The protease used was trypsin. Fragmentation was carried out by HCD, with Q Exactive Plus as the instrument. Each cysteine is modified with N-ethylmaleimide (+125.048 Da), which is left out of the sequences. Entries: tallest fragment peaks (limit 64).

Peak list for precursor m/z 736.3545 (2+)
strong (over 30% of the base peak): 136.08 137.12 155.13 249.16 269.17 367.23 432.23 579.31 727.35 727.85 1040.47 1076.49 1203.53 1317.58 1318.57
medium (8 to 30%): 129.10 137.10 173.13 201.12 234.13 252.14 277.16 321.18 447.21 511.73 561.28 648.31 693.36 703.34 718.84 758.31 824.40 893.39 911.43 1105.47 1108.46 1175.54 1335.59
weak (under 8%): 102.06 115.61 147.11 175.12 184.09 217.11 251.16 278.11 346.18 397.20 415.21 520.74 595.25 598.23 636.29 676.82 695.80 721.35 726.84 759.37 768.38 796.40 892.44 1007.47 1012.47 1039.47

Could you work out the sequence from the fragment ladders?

The precursor is at m/z 736.3545, its charge is 2+, and its neutral mass is 1470.694 Da.

Here is the y series, read from the C-terminus and starting from water plus a proton (19.018):
y1 155.13: +136.11 = K(+8.01)
y2 269.17: +114.04 = N
y3 432.23: +163.06 = Y
y4 561.28: +129.05 = E
y5 648.31: +87.03 = S
y7 893.39: +245.08 = a mass that would fit M + N
y9 1105.47: +212.08 = a mass that would fit D + P
The gap from the last y ion to the whole peptide (MH+) is 366.23, which corresponds to a stretch of undetermined residues

From the N-terminus, the b series, with one proton (1.007) as its origin:
b2 201.12: +200.11 = a mass that would fit L/I + S, or T + V
b3 367.23: +166.11 = R(+10.01)
b5 579.31: +212.08 = a mass that would fit D + P
b6 693.36: +114.05 = N
b7 824.40: +131.04 = M
b8 911.43: +87.03 = S
b9 1040.47: +129.04 = E
b10 1203.53: +163.06 = Y
b11 1317.58: +114.05 = N
What remains between the final b ion and the whole peptide (MH+, less water)? 136.11 = K(+8.01)

From these steps alone: [200.11]R(+10)[212.08]NMSEYNK(+8).

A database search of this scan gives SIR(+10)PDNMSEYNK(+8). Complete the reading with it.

SI weighs 200.116, for the gap of 200.11.
PD weighs 212.080, for the gap of 212.08.
Whole peptide: calculated 1470.689 Da, measured 1470.694.

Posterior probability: 0.99
Ion assignments: b(9) = 1040.47, y(1)-H2O = 137.12, b(10) = 1203.53, imm Y = 136.08, y(2) = 269.17, y(1) = 155.13, b(11) = 1317.58, precursor-H2O++ M+1 = 727.85, y(3) = 432.23, b(5) = 579.31, precursor-H2O++ = 727.35, b(3) = 367.23, y(7) = 893.39, y(2)-NH3 = 252.14, y(9) = 1105.47, b(7) = 824.40, b(8) = 911.43, a(2) = 173.13, a(10) = 1175.54, b(6) = 693.36, b(9)-H2O++ = 511.73, y(5) = 648.31, b(8)-H2O++ = 447.21, b(2) = 201.12, y(4) = 561.28, int(YN) = 278.11, y(3)-NH3 = 415.21, a(9) = 1012.47, b(9)++ = 520.74, y(2)-H2O = 251.16, imm E = 102.06, y(10)++ = 636.29, a(7) = 796.40